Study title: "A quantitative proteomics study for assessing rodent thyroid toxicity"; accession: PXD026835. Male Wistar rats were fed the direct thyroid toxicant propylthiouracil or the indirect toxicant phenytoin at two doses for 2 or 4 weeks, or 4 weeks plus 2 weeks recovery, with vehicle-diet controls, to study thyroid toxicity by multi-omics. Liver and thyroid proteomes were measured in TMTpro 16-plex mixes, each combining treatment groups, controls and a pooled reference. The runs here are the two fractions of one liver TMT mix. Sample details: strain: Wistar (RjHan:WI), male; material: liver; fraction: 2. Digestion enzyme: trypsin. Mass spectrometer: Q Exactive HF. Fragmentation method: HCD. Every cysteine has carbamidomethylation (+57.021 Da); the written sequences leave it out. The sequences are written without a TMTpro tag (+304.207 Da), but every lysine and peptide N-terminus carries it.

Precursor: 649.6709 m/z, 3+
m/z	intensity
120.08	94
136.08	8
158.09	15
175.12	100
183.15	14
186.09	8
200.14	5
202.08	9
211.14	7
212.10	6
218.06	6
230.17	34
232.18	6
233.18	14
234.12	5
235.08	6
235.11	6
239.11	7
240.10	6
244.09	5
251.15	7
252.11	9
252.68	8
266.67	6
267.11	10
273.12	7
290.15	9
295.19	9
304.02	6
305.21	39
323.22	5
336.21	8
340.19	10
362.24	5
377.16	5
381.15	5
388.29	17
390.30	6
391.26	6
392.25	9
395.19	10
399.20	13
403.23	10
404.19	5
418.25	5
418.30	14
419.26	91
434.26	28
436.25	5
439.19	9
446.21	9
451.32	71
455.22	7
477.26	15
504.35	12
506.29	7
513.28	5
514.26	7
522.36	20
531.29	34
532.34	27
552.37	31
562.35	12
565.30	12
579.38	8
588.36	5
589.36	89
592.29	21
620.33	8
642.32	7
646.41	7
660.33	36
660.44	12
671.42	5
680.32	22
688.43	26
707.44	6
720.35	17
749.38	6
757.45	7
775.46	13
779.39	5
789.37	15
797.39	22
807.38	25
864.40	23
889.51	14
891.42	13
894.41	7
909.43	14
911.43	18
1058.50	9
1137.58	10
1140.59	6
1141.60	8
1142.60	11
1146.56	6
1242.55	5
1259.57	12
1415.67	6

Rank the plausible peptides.
NIGVSNFNHEQLDR, 99%

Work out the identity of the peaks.
- 175.12: y1
- 120.08: F immonium
- 419.26: b1
- 589.36: b3
- 305.21: intact tag
- 660.33: y5
- 531.29: y4
- 532.34: b2
- 688.43: b4
- 797.39: y6
- 911.43: y7
- 158.09: y1-NH3
- 889.51: b6
- 775.46: b5
- 399.20: y6²⁺
- 504.35: a2
- 1259.57: y10
- 660.44: a4
- 267.11: internal HE
- 403.23: y3
- 252.11: internal NH
- 290.15: y2
- 202.08: internal SN
- 1058.50: y8
- 514.26: y4-NH3
- 273.12: y2-NH3
- 642.32: y5-H2O
- 757.45: b5-H2O
- 894.41: y7-NH3
- 239.11: internal HE-CO
- 391.26: a1
- 1415.67: y12
- 381.15: internal NHE
- 513.28: y4-H2O
- 779.39: y6-H2O
- 1242.55: y10-NH3

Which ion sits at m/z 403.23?
The peak at m/z 403.23 is assigned to y3, which represents the last 3 residues (LDR), charge 1+.

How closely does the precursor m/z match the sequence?
Compared with the calculated m/z (649.6716), the error amounts to -1.1 ppm.

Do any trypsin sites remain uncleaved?
None.